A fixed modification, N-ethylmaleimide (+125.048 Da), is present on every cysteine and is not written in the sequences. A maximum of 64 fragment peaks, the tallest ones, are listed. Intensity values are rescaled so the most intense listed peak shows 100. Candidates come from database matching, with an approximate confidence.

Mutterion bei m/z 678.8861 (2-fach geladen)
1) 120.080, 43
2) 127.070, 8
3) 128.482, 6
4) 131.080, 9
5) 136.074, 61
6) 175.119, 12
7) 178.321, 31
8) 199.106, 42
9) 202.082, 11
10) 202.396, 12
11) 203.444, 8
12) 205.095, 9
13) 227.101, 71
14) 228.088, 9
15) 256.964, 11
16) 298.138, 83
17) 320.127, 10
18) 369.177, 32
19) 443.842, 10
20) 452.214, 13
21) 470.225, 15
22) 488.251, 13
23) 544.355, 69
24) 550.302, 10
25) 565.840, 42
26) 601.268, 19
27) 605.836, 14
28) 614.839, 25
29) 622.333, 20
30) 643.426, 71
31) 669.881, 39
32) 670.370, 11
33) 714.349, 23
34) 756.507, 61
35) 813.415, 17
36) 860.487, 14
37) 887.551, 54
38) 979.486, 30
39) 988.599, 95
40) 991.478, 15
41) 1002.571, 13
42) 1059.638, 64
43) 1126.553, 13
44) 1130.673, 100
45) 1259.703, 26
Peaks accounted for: y5 (544.36), y6 (643.43), y7 (756.51), y8 (887.55), y9 (988.60), y10 (1059.64), y11 (1130.67), y11++ (565.84), y12 (1259.70), b2 (227.10), b3 (298.14), b4 (369.18), b5 (470.23), b6 (601.27), b7 (714.35), b8 (813.42), b12++ (605.84), b5-H2O (452.21), a2 (199.11), precursor-H2O++ (669.88), precursor-NH3++ (670.37)
Sequence: PEAATMLVGALRK
Confidence: 0.99
Close rivals: none in contention
Mods: none
Observed mass: 1355.758 Da

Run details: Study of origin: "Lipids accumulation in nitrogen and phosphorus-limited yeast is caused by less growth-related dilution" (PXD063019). The study covers Yarrowia lipolytica and Rhodotorula toruloides. Conditions of this sample: strain: IFO0880; material: cells; method: label-free data-dependent acquisition, Orbitrap Fusion Lumos. Digestion protease: trypsin. Which fragmentation method? HCD.